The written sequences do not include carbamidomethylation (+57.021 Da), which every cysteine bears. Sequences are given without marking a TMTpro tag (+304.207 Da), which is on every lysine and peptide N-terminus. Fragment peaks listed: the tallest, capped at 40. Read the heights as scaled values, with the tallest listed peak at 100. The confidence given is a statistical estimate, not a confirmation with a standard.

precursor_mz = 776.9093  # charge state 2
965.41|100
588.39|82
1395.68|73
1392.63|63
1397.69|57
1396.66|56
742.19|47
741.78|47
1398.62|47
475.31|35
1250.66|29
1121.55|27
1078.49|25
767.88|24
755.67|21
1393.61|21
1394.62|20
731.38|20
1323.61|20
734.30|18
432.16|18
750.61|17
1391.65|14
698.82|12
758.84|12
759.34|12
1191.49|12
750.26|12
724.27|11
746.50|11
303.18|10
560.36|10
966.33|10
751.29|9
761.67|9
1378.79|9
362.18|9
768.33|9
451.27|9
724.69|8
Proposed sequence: GLLPCFEEGAR
Est. probability: 0.99
Alternatives: none found
Mods: only the fixed ones | Mass error: +0.0 ppm | Explained intensity: 38% | Backbone bonds with an ion: 6 of 10 | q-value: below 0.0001 | Protein match: Periplasmic aromatic aldehyde oxidoreductase, molybdenum binding subunit YagR (KY5_0465c, A0A291Q1S9) | Location: 403-413
Identified fragments:
  303.18 y3
  362.18 b1
  432.16 y4
  475.31 b2
  560.36 a3
  588.39 b3
  767.88 parent-H2O++
  965.41 y8
  966.33 y8 13C
  1078.49 y9
  1121.55 b7
  1191.49 y10
  1250.66 b8
  1378.79 b10

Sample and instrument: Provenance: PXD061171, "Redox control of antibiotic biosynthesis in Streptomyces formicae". Sample from Streptomyces formicae. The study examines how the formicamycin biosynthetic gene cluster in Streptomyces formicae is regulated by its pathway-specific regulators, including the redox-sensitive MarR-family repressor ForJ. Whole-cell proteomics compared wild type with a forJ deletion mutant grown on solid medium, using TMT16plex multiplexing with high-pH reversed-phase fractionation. Sample conditions: material: whole-cell biomass; medium: SFM agar; time: 5 days growth. Enzyme: trypsin. Instrument: Orbitrap Eclipse, CID. Fragment masses are of low resolution, good to about 0.5 m/z.